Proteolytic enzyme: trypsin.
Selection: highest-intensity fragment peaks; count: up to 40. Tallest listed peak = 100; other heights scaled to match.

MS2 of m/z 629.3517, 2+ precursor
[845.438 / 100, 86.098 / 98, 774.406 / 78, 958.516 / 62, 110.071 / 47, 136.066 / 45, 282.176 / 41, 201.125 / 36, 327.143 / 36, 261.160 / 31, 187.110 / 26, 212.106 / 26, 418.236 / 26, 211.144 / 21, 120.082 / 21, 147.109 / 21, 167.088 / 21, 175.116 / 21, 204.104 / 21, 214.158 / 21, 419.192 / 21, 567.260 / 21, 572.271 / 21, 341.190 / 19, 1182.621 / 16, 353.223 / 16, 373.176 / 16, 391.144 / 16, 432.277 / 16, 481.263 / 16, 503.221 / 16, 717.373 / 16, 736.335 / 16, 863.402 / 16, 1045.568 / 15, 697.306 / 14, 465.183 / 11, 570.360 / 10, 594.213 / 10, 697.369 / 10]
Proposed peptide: VSILAGGLEGWR, probability 99%
Theoretical neutral mass: 1256.6877 Da
Share of listed intensity explained: 46%
Bond coverage: 7 of 11
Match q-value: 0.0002
Peak identities:
- 86.098: imm. L/I
- 175.116: y1
- 187.110: b2
- 201.125: int(SI)
- 282.176: b3-H2O
- 418.236: y3
- 717.373: y6
- 774.406: y7
- 845.438: y8
- 958.516: y9